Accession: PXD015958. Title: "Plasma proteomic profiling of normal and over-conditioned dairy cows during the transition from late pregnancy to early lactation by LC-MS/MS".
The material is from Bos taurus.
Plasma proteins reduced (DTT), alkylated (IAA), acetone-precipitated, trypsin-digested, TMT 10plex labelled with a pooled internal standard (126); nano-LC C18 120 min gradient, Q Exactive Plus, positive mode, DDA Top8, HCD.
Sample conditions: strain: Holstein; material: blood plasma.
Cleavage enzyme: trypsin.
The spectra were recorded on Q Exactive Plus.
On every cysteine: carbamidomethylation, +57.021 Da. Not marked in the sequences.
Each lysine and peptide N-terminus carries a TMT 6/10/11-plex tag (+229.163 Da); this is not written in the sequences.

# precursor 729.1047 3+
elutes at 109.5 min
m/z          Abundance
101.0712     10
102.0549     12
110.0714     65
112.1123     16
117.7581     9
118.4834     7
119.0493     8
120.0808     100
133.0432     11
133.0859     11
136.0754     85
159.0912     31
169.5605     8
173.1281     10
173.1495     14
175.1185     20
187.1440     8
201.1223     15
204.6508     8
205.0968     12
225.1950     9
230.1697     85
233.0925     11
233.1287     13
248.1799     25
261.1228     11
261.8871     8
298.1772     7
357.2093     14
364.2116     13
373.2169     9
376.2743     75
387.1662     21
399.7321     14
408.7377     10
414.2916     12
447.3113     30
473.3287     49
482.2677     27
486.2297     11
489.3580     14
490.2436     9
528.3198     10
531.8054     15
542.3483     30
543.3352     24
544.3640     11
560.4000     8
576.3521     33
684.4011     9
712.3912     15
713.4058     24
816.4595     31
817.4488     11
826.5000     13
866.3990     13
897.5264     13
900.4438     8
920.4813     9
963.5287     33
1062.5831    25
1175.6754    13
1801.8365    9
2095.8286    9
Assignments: 376.2743 y1 +K, 447.3113 y2 +A, 576.3521 y3 +E, 713.4058 y4 +H, 357.2093 y4++, 826.5000 y5 +L, 897.5264 y6 +A, 816.4595 b6, 963.5287 b7 +F, 1062.5831 b8 +V, 1175.6754 b9 +L, 102.0549 E immonium, 110.0714 H immonium, 120.0808 F immonium, 230.1697 intact tag
Peptide: DVSLTAFVLIALHEAK, probability 99%
Chemical formula: C96[13C]8H171N21[15N]2O27; Monoisotopic mass: 2184.2924 Da; Precursor mass error: -0.1 ppm; Explained intensity: 43%; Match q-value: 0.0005; Measured neutral mass: 2184.292 Da